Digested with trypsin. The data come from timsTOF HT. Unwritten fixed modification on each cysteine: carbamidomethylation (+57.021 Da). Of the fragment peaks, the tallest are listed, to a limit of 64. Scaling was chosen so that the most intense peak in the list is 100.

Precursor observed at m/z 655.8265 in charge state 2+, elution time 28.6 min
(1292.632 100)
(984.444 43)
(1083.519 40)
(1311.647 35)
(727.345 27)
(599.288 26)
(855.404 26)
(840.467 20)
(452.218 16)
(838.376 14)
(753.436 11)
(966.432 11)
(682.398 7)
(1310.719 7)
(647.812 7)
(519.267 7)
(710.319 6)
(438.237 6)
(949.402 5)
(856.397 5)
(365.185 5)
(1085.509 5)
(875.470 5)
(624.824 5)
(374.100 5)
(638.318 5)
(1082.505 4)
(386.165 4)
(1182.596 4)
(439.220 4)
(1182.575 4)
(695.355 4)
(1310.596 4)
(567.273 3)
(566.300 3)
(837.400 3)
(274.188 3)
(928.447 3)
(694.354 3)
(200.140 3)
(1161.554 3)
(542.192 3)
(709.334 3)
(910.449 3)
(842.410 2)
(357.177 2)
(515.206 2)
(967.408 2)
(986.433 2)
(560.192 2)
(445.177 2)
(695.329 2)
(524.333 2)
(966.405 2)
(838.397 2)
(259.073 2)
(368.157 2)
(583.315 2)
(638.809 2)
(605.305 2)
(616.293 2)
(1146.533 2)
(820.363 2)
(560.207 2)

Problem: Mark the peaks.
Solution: 365.185 y3, 452.218 y4, 599.288 y5, 727.345 y6, 855.404 y7, 984.444 y8, 1083.519 y9, 1182.575 y10, 709.334 y6-H2O, 710.319 y6-NH3, 837.400 y7-H2O, 838.376 y7-NH3, 966.432 y8-H2O, 967.408 y8-NH3, 438.237 b4-H2O, 439.220 b4-NH3, 566.300 b5-H2O, 567.273 b5-NH3, 694.354 b6-H2O, 695.329 b6-NH3, 842.410 b7-NH3, 928.447 b8-H2O, 1146.533 b10-H2O, 200.140 a2, 357.177 internal VEQ, 368.157 internal EQQ-H2O, 386.165 internal EQQ, 838.397 y7-H2O M+1

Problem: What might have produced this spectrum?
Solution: QVVEQQFSMSK
Probability correct: 99%

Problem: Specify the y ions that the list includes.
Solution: y3, y4, y5, y6, y7, y8, y9 and y10.